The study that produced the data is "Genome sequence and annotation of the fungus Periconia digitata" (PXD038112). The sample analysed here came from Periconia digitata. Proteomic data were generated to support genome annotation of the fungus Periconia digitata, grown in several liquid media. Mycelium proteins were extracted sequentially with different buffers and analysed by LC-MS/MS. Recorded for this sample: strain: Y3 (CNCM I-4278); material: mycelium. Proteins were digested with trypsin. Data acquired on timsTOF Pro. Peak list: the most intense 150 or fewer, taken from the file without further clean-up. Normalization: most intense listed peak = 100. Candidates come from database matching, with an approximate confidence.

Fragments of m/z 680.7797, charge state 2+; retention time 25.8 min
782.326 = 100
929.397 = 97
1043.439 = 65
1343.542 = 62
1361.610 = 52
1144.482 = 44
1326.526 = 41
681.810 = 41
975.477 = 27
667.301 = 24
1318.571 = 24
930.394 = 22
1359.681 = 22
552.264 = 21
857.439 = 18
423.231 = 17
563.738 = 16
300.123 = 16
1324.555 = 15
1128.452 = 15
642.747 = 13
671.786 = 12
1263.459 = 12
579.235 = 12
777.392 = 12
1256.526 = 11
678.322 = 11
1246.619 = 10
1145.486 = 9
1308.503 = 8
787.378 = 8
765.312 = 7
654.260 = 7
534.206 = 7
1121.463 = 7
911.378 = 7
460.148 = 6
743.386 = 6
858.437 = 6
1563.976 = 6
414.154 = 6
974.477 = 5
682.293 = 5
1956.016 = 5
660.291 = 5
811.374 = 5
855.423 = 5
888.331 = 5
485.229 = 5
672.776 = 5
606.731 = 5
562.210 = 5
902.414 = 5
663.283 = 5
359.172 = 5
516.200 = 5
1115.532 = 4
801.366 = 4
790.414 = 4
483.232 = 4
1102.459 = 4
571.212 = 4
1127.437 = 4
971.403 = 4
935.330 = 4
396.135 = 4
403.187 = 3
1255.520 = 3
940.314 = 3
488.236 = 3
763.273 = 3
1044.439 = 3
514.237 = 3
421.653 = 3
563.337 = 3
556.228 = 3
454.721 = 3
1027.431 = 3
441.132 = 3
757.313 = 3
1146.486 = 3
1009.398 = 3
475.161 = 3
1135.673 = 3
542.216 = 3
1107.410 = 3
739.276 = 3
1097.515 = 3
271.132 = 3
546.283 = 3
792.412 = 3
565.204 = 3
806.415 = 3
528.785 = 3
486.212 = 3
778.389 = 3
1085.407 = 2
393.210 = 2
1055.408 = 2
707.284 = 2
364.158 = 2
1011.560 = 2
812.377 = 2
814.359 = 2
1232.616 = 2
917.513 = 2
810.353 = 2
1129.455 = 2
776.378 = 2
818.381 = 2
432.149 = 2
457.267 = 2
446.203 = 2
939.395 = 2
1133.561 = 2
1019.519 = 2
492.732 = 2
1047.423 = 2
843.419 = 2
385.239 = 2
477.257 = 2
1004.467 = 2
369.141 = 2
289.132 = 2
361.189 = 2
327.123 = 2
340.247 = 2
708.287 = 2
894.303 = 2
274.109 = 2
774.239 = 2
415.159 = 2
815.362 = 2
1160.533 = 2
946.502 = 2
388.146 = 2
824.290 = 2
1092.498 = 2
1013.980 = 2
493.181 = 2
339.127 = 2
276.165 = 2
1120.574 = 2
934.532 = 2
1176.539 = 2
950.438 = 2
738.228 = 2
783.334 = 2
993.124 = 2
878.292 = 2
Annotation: 276.165 y2 +TR, 423.231 y3 +F, 552.264 y4 +E, 667.301 y5 +D, 782.326 y6 +D, 929.397 y7 +F, 1043.439 y8 +N, 1144.482 y9 +T, 579.235 b5, 1085.407 b9, 765.312 y6-NH3, 911.378 y7-H2O, 1127.437 y9-NH3, 563.738 y9-H2O²⁺, 300.123 b3-H2O, 414.154 b4-H2O, 562.210 b5-NH3, 671.786 prec-H2O²⁺, 415.159 b4-H2O M+1, 783.334 y6 M+1, 930.394 y7 M+1, 1044.439 y8 M+1, 1145.486 y9 M+1, 1146.486 y9 M+2
Best candidate: DTTNFDDEFTR
Confidence: 99%
Close rivals: none
PTMs: none
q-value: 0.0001
Protein: non-specific serine/threonine protein kinase (PDIGIT_LOCUS10793, A0A9W4ULT2)
Position in protein: 561-571
Protein's organism: Periconia digitata
Order not fixed by the main ion series: D1-T2, T10-R11